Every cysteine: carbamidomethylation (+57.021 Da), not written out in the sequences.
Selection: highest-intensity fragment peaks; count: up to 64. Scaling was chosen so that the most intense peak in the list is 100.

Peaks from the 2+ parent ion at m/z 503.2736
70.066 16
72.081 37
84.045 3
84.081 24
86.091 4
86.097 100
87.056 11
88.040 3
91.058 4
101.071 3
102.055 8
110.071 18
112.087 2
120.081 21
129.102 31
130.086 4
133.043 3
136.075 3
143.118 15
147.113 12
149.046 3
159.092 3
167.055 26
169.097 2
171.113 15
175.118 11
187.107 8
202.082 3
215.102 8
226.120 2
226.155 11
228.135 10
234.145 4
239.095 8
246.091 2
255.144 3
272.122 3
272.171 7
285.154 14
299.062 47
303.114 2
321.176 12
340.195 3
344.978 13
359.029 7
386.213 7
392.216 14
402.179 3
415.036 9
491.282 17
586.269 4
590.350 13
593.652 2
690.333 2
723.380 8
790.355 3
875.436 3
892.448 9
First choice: LGNMVVASSK (near certain)
Modifications: none
Calculated monoisotopic mass: 1004.5325 Da
Matched intensity: 53%
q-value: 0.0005
Protein: C-1-tetrahydrofolate synthase, cytoplasmic (DPMN_089028, A0A9D4KVM2)
Organism: Dreissena polymorpha
Precursor neutral mass: 1004.533 Da
Order taken from the database: none
Peak labels:
72.081 immonium V
84.081 immonium K-NH3
86.097 immonium L/I
87.056 immonium N
129.102 y1-H2O
130.086 y1-NH3
143.118 a2
147.113 y1
171.113 b2
234.145 y2
246.091 internal NM
285.154 b3
303.114 internal GNM
321.176 y3
392.216 y4
402.179 internal GNMV
491.282 y5
590.350 y6
875.436 y9-NH3
892.448 y9

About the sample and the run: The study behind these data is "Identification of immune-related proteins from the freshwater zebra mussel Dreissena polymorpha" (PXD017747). The sample analysed here came from Dreissena polymorpha. Protein digestion was performed with trypsin. MS/MS acquired on Q Exactive HF.